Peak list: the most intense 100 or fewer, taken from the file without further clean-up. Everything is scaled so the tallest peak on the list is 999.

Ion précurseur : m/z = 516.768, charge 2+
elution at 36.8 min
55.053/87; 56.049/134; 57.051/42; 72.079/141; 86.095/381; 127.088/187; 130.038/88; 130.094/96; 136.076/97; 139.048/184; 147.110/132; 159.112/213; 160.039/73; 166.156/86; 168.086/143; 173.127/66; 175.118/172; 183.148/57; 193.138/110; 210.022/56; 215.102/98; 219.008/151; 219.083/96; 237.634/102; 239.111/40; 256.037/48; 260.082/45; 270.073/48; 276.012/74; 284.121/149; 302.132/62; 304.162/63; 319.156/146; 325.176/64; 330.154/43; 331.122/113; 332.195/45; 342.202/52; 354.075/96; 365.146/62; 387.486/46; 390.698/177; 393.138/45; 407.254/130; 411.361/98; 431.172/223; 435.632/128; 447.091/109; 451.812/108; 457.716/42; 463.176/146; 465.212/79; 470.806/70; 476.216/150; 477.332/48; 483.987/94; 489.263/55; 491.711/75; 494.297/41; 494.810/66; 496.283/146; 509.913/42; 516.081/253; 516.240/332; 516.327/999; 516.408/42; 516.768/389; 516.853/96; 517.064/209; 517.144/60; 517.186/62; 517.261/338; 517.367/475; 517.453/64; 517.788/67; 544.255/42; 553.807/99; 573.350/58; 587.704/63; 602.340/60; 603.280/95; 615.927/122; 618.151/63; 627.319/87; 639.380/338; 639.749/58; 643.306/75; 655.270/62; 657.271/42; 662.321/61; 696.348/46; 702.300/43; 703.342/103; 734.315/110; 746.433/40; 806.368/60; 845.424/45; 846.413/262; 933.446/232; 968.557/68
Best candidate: VSDELGIGDK (0.90)
Calculated mass: 1031.5135 Da | Backbone bonds with an ion: 7 of 9 | Source protein: tRNA-splicing ligase RtcB (rtcB, I3R841) | Measured neutral mass: 1031.521 Da | Order taken from the database: G6-I7, G8-D9
Matched peaks:
86.095: imm. L/I
846.413: y(8)
933.446: y(9)
431.172: b(4)
159.112: a(2)
284.121: b(3)-H2O
319.156: y(3)
72.079: imm. V
147.110: y(1)
302.132: b(3)
602.340: y(6)
489.263: y(5)
696.348: b(7)-H2O
544.255: b(5)

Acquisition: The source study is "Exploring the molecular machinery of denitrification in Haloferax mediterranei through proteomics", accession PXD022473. The specimen is from Haloferax mediterranei ATCC 33500. The peptides come from proteins digested with trypsin. Fragmentation by CID.